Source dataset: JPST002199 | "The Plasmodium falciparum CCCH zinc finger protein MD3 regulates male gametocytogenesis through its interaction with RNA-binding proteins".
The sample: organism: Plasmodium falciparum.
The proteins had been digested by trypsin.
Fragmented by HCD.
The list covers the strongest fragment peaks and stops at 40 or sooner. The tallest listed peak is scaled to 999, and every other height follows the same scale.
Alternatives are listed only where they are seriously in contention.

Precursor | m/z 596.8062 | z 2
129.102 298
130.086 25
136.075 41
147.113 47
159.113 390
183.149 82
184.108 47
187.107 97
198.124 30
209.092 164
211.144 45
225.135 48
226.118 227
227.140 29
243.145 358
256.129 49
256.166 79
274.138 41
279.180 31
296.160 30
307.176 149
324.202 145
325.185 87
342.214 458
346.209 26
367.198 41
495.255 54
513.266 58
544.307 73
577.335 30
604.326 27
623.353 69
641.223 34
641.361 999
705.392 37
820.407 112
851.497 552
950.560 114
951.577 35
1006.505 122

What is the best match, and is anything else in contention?
1. SVSVSENETIK (confidence 0.99)

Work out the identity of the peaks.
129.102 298 y1-H2O+
130.086 25 y1-NH3+
136.075 41 ?
147.113 47 y1+
159.113 390 a2+
183.149 82 ?
184.108 47 ?
187.107 97 b2+
198.124 30 ?
209.092 164 ?
211.144 45 ?
225.135 48 ?
226.118 227 ?
227.140 29 ?
243.145 358 ?
256.129 49 b3-H2O+
256.166 79 ?
274.138 41 b3+
279.180 31 ?
296.160 30 ?
307.176 149 ?
324.202 145 ?
325.185 87 ?
342.214 458 ?
346.209 26 ?
367.198 41 ?
495.255 54 ?
513.266 58 ?
544.307 73 ?
577.335 30 ?
604.326 27 y5+
623.353 69 ?
641.223 34 ?
641.361 999 ?
705.392 37 ?
820.407 112 y7+
851.497 552 ?
950.560 114 ?
951.577 35 ?
1006.505 122 y9+

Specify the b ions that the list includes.
b2 and b3.